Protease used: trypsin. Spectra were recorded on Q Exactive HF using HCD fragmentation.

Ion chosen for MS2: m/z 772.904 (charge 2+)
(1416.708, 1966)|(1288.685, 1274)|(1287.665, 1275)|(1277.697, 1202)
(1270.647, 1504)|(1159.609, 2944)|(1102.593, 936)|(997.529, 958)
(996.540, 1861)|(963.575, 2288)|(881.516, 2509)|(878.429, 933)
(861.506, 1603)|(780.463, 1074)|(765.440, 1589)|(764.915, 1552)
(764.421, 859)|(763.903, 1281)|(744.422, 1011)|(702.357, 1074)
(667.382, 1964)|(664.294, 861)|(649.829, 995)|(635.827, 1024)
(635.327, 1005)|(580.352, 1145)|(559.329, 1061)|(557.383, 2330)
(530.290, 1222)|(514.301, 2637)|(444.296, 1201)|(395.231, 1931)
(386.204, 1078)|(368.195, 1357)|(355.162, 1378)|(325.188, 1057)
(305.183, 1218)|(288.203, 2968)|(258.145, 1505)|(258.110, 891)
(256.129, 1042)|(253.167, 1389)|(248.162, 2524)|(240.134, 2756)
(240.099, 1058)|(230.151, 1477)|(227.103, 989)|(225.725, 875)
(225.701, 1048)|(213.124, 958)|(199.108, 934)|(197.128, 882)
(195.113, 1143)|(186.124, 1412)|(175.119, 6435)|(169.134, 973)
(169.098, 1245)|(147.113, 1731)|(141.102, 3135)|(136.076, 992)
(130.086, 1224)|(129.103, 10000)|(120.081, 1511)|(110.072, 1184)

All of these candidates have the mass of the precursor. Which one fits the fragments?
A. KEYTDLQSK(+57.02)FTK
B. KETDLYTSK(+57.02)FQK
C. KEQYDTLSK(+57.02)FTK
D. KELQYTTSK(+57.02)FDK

C - KEQYDTLSK(+57.02)FTK.

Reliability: high
Annotated peaks: 120.081: immonium F; 129.103: y1-H2O; 130.086: y1-NH3; 136.076: immonium Y; 147.113: y1; 230.151: a2; 240.134: b2-H2O; 248.162: y2; 258.145: b2; 368.195: b3-H2O; 386.204: b3; 395.231: y3; 580.352: y4; 635.327: y10-H2O 2+; 635.827: y10-NH3 2+; 664.294: b5; 667.382: y5; 763.903: parent-H2O 2+; 780.463: y6; 878.429: b7; 881.516: y7; 996.540: y8; 1159.609: y9; 1270.647: y10-NH3; 1287.665: y10; 1416.708: y11